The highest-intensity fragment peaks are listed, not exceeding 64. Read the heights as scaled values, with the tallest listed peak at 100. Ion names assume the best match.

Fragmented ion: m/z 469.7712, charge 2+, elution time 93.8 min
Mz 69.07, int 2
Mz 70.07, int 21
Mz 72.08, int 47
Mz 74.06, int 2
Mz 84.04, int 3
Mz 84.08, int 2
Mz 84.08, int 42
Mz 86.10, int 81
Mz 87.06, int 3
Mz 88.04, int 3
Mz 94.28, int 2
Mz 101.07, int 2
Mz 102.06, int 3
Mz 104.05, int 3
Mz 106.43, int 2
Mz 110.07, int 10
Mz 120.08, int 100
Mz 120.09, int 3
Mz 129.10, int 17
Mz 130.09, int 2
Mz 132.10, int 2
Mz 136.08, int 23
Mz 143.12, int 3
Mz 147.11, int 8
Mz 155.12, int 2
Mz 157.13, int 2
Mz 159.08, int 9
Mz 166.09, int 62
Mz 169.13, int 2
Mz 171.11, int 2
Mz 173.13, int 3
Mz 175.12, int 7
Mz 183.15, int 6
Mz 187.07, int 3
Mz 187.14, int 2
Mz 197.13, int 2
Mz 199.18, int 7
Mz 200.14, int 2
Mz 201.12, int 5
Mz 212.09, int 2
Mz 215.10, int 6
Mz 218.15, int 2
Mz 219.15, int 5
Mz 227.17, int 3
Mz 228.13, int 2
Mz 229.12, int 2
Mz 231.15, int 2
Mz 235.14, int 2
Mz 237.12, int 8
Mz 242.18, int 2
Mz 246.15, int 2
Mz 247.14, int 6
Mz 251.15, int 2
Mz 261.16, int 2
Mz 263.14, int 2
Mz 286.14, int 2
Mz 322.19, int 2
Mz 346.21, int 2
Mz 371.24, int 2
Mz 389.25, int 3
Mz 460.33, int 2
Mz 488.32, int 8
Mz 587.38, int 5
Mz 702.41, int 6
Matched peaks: immonium V = 72.08, immonium K-NH3 = 84.08, immonium L/I = 86.10, immonium D = 88.04, immonium F = 120.08, internal DA-CO = 159.08, y(1) = 166.09, internal DA = 187.07, internal VD = 215.10, internal FV-CO = 219.15, y(2) = 237.12, b(2) = 242.18, internal FV = 247.14, internal LF = 261.16, internal VDA = 286.14, internal FVV = 346.21, b(3)-H2O = 371.24, b(3) = 389.25, a(4) = 460.33, b(4) = 488.32, b(5) = 587.38, b(6) = 702.41
Rank 1: KLFVVDAF (98%)
Modified residues: none
Chemical formula: C47H71N9O11
Theoretical neutral mass: 937.5273 Da
Error: +0.6 ppm
Neutral mass: 937.528 Da
Peptide ends: one end was not made by the enzyme
Order taken from the database: K1-L2

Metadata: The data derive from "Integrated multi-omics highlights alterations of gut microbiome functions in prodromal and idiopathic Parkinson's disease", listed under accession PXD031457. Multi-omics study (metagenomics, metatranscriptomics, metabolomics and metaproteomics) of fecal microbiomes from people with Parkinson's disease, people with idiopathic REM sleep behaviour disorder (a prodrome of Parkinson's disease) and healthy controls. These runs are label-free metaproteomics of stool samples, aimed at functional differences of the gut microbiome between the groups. Recorded for this sample: organism: human gut metagenome; material: feces. Peptides were generated by digestion with trypsin. For these measurements the instrument was Q Exactive HF.